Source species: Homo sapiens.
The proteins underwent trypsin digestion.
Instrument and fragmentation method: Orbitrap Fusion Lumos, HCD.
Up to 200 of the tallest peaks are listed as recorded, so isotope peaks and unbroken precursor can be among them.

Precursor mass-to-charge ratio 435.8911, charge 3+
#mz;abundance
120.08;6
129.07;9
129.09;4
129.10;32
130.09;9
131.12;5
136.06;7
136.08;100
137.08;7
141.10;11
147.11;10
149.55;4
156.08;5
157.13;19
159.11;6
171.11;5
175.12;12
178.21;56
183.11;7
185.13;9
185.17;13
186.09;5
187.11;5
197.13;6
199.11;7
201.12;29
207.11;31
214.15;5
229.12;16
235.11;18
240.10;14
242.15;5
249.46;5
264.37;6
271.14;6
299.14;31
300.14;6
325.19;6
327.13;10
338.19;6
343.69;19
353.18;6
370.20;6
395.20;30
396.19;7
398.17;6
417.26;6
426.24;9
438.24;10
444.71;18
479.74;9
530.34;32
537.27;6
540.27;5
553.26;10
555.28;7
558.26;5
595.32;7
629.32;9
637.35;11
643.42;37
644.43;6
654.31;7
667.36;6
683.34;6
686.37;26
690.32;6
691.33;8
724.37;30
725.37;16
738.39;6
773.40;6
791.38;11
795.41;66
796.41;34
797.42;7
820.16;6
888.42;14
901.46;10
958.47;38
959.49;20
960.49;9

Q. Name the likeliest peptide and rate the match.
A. {"IAYYASK[GG]GYR": 0.99}

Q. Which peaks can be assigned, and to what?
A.
- 136.08: Imm-Y
- 795.41: y6
- 958.47: y7
- 796.41: y6 13C
- 724.37: y5
- 395.20: y3
- 157.13: a2
- 725.37: y5 13C
- 175.12: y1
- 637.35: y4
- 185.13: b2
- 479.74: y7++
- 797.42: y6 13C2
- 137.08: Imm-Y 13C
- 398.17: internal AYY

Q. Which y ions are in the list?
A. y1, y3, y4, y5, y6 and y7.

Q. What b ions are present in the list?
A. b2.

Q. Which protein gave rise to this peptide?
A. Transmembrane protein 230 (TMEM230, Q96A57), residues 99 to 108.

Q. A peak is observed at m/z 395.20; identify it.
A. That peak, m/z 395.20, is y3: the last 3 residues (GYR), charge 1+.